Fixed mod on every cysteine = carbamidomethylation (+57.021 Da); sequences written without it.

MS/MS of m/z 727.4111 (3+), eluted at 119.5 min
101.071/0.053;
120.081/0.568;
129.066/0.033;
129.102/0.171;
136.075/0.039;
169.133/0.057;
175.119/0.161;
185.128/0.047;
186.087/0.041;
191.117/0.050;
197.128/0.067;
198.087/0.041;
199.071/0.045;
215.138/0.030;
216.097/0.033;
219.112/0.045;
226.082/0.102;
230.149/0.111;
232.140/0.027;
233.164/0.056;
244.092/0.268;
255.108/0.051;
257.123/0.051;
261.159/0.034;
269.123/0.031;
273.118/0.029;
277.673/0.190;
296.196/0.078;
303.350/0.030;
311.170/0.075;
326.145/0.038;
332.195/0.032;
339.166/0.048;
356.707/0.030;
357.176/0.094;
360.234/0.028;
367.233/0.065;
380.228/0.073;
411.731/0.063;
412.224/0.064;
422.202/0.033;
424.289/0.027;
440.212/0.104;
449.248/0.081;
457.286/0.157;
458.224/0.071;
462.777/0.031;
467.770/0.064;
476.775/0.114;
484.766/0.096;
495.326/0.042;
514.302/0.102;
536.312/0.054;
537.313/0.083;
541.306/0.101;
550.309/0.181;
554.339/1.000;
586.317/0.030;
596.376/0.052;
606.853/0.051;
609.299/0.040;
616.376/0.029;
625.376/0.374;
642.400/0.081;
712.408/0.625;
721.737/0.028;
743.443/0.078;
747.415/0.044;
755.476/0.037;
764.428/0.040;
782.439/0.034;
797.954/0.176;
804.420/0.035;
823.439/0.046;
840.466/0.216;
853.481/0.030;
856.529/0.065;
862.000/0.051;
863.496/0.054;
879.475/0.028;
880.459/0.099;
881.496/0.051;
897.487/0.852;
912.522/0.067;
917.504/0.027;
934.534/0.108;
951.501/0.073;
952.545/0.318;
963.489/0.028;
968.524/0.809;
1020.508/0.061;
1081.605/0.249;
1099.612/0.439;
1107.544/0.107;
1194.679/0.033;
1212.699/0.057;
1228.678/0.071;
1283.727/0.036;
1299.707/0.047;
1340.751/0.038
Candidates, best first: {"ENITKPVVAFIAGQSAPPGKR": 0.99}
Mods: none | Chemical formula: C98H162N28O28 | Intensity explained: 87% | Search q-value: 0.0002 | Measured neutral mass: 2179.211 Da | Stretches of unproven order: E1-N2, P6-V7, G19-K20
Interpreted peaks:
554.339 → y5
897.487 → y9
968.524 → y10
712.408 → y7
120.081 → imm(F)
1099.612 → b10
625.376 → y6
952.545 → b9
244.092 → b2
1081.605 → y11
840.466 → y8
277.673 → y5^2
550.309 → b10^2
797.954 → y16^2
175.119 → y1
457.286 → y4
476.775 → b9^2
230.149 → int. TK
934.534 → b9-H2O
440.212 → b4-H2O
226.082 → b2-H2O
514.302 → int. PVVAF
541.306 → y11^2
880.459 → y9-NH3
484.766 → y10^2
357.176 → b3
537.313 → y5-NH3
449.248 → y9^2
296.196 → int. PVV
380.228 → int. PPGK
951.501 → y10-NH3
458.224 → b4
1228.678 → y12
912.522 → y18^2
197.128 → int. PV
367.233 → int. PVVA
412.224 → y8-NH3^2
467.770 → b9-H2O^2
411.731 → y8-H2O^2
1212.699 → b11
169.133 → int. PV-CO
233.164 → int. FI-CO
863.496 → b8-H2O
101.071 → imm(Q)
255.108 → int. GQS-H2O
257.123 → int. AGQ
862.000 → y17^2
606.853 → b11^2
339.166 → b3-H2O
1299.707 → y13
185.128 → int. IA
823.439 → y8-NH3
186.087 → int. GQ
764.428 → b7-H2O
1340.751 → b13
1283.727 → b12
782.439 → b7
261.159 → int. FI
216.097 → a2
129.066 → int. AG
1194.679 → b11-H2O
332.195 → int. AFI
586.317 → b5
215.138 → int. IT
356.707 → y7^2
273.118 → int. GQS
721.737 → precursor-NH3^3
360.234 → y3
879.475 → y9-H2O
424.289 → int. KPVV
Likely also present: FAQSGSEMSALLGR, 2+, precursor 727.36. Ions: b2 219.112, y2 232.140, y6 616.376, y7 747.415, y9 963.489, y10 1020.508, y11 1107.544

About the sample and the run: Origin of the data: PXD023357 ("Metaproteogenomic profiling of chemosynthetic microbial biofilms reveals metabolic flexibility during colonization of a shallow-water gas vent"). Metaproteogenomic study of filamentous chemosynthetic microbial biofilms at a shallow-water CO2/H2S gas vent, comparing a young biofilm (grown 4 days on glass slides) with an established filament community on rocks. One sample of each stage was analysed by label-free metaproteomics, with metagenomes used for protein identification. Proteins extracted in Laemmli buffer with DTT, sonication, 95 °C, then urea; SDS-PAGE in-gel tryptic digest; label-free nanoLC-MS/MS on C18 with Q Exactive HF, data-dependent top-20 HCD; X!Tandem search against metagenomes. Sample details: organism: microbial mat metagenome (Epsilon- and Gammaproteobacteria); material: filamentous microbial biofilm; setting: shallow-water marine gas vent, about 3 m depth; extract: total protein, Laemmli buffer and urea, in-gel trypsin digest; method: label-free nanoLC-MS/MS, C18, Q Exactive HF, data-dependent acquisition. Enzyme used for proteolysis: trypsin.